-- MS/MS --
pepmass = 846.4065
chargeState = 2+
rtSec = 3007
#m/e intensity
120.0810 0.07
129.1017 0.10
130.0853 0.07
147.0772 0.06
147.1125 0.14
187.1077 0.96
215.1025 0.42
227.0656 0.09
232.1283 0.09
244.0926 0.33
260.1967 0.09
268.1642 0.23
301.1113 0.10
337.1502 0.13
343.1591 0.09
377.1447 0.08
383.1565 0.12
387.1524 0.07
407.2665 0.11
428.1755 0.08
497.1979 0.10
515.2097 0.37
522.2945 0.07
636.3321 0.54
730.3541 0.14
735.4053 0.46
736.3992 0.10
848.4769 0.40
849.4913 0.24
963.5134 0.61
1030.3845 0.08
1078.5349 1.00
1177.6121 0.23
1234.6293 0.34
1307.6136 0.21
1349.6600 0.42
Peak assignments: y1 147.1125, y2 260.1967, y3 407.2665, y4 522.2945, y5 636.3321, y6 735.4053, y7 848.4769, y8 963.5134, y9 1078.5349, y10 1177.6121, y11 1234.6293, y12 1349.6600, b2 215.1025, b3 343.1591, b5 515.2097, y1-H2O 129.1017, y1-NH3 130.0853, y13-H2O^2+ 730.3541, b5-H2O 497.1979, a2 187.1077, int. QD 244.0926, int. NDF 377.1447, int. DGVD 387.1524, immonium F 120.0810
Best hit: DVQDGVDN[Deamidated]LVNDFLK, very strong, 98%
Modifications: deamidation on N8
Elemental formula: C73H114N18O28
Error: -3.9 ppm
Share of listed intensity explained: 83%
Protein: Neuropeptide (NEZAVI_LOCUS15768, A0A9P0MZJ6)
Neutral mass: 1690.798 Da

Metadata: Sample: Nezara viridula. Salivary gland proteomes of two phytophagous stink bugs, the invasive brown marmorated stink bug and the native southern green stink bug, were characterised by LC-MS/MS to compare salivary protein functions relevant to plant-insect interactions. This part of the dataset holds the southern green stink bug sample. Conditions of this sample: material: salivary glands; sex and stage: mature female; extract: soluble protein extract, trypsin digest. Digested with trypsin. Data were collected on Q Exactive Plus.